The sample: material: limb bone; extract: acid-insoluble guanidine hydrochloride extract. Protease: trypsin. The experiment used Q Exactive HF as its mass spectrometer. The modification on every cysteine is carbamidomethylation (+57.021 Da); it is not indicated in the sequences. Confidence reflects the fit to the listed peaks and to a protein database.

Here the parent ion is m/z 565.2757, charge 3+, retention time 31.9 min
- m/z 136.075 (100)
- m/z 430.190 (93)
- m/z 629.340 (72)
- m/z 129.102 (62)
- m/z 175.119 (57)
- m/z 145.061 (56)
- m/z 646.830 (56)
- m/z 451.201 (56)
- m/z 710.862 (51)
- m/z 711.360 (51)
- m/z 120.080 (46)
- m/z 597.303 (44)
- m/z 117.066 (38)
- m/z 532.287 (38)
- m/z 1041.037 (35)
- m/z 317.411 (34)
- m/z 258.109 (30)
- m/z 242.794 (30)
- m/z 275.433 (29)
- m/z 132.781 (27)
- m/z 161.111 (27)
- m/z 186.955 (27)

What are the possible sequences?
SGEQVTFRCPPPYR
Estimated confidence: 0.99
Other possibilities: none found

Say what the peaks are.
136.08,immonium Y
629.34,y5
175.12,y1
145.06,b2
646.83,y10²⁺
710.86,y11²⁺
711.36,y11²⁺+i
120.08,immonium F
597.30,y9²⁺
117.07,a2
532.29,y4
258.11,internal-EQ

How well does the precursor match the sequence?
By calculation the m/z is 565.2754, which means an error of +0.6 ppm.

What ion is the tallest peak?
The identity of the m/z 136.075 peak is immonium Y: the immonium ion of tyrosine.

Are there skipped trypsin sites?
After R8; 1 in total.